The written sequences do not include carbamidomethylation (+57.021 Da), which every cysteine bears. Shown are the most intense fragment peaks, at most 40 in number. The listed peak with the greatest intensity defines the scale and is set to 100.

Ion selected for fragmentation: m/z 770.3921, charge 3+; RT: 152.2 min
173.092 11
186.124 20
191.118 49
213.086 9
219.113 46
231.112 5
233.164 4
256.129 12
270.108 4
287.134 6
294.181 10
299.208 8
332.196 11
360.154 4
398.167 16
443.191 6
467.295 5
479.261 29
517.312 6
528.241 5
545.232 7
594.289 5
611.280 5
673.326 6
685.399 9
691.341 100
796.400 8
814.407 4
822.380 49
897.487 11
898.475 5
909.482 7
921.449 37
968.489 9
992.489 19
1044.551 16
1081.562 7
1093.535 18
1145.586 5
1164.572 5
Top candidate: AFIGKPAPDFTATAVMPDGQFK (almost certain)
PTMs: none | Elemental formula: C107H161N25O30S | Theoretical neutral mass: 2308.1562 Da | Error: -0.7 ppm | Matched intensity: 85% | Backbone bonds with an ion: 15 of 21
Annotation:
| m/z | ion |
|---|---|
| 173.092 | int. TA |
| 186.124 | int. GK |
| 191.118 | a2 |
| 213.086 | int. PD |
| 219.113 | b2 |
| 270.108 | int. PDG |
| 294.181 | y2 |
| 299.208 | int. IGK |
| 332.196 | b3 |
| 360.154 | int. PDF |
| 398.167 | int. PDGQ |
| 479.261 | y4 |
| 517.312 | b5 |
| 545.232 | int. PDGQF |
| 594.289 | y5 |
| 673.326 | y6-18 |
| 685.399 | b7 |
| 691.341 | y6 |
| 822.380 | y7 |
| 897.487 | b9 |
| 921.449 | y8 |
| 992.489 | y9 |
| 1044.551 | b10 |
| 1093.535 | y10 |
| 1164.572 | y11 |

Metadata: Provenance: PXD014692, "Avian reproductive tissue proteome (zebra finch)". Sample origin: Taeniopygia guttata. Sample conditions: run type: fraction series; extract: RIPA buffer protein extract, SDS-PAGE in-gel tryptic digest. enzyme=trypsin. Recorded with HCD fragmentation (instrument: Q Exactive).